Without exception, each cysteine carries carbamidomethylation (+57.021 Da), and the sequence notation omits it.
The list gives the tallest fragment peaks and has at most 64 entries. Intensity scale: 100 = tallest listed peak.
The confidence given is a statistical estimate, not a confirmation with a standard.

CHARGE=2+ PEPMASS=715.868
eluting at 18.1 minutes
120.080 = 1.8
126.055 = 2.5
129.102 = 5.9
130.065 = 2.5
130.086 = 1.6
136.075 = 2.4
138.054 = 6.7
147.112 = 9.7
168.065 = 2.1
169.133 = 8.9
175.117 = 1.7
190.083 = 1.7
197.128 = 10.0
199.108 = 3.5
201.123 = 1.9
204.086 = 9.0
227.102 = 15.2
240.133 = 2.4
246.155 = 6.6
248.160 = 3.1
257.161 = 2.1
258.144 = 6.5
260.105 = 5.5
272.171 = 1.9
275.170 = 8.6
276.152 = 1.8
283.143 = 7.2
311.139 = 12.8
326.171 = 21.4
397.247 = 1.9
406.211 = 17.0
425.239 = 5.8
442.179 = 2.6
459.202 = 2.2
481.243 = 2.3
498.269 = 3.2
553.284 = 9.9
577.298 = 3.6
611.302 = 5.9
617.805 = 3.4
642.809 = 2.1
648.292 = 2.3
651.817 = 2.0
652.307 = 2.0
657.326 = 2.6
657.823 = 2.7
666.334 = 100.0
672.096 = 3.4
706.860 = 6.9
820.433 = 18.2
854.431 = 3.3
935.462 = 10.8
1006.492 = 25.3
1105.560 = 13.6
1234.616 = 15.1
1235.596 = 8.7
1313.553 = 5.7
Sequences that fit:
1) VPEVADSRPTMTK	99%
Explained intensity: 69%; Bonds covered: 9 of 12; From protein: Uncharacterized protein (NEZAVI_LOCUS11039, A0A9P0MP64); Residues: 2637-2649; Protein's organism: Nezara viridula; Neutral mass: 1429.721 Da; Order not fixed by the main ion series: S7-R8, P9-M11
Peak annotations:
120.080 = 1.8 unassigned
126.055 = 2.5 unassigned
129.102 = 5.9 y_1-H2O
130.065 = 2.5 unassigned
130.086 = 1.6 y_1-NH3
136.075 = 2.4 unassigned
138.054 = 6.7 unassigned
147.112 = 9.7 y_1
168.065 = 2.1 unassigned
169.133 = 8.9 a_2
175.117 = 1.7 unassigned
190.083 = 1.7 unassigned
197.128 = 10.0 b_2
199.108 = 3.5 PT internal
201.123 = 1.9 unassigned
204.086 = 9.0 unassigned
227.102 = 15.2 PE internal
240.133 = 2.4 unassigned
246.155 = 6.6 unassigned
248.160 = 3.1 y_2
257.161 = 2.1 unassigned
258.144 = 6.5 unassigned
260.105 = 5.5 unassigned
272.171 = 1.9 unassigned
275.170 = 8.6 unassigned
276.152 = 1.8 unassigned
283.143 = 7.2 unassigned
311.139 = 12.8 unassigned
326.171 = 21.4 b_3
397.247 = 1.9 unassigned
406.211 = 17.0 unassigned
425.239 = 5.8 b_4
442.179 = 2.6 unassigned
459.202 = 2.2 unassigned
481.243 = 2.3 unassigned
498.269 = 3.2 unassigned
553.284 = 9.9 y_10++
577.298 = 3.6 y_5
611.302 = 5.9 b_6
617.805 = 3.4 y_11++
642.809 = 2.1 b_12++
648.292 = 2.3 unassigned
651.817 = 2.0 unassigned
652.307 = 2.0 unassigned
657.326 = 2.6 y_12-H2O++
657.823 = 2.7 y_12-NH3++
666.334 = 100.0 y_12++
672.096 = 3.4 unassigned
706.860 = 6.9 precursor-H2O++
820.433 = 18.2 y_7
854.431 = 3.3 b_8
935.462 = 10.8 y_8
1006.492 = 25.3 y_9
1105.560 = 13.6 y_10
1234.616 = 15.1 y_11
1235.596 = 8.7 unassigned
1313.553 = 5.7 unassigned

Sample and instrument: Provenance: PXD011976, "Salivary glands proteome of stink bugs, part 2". The sample originates from Nezara viridula. Experimental condition: material: salivary glands; sex and stage: mature female; extract: soluble protein extract, trypsin digest. Protein cleavage by trypsin. Instrument for these spectra: Q Exactive Plus.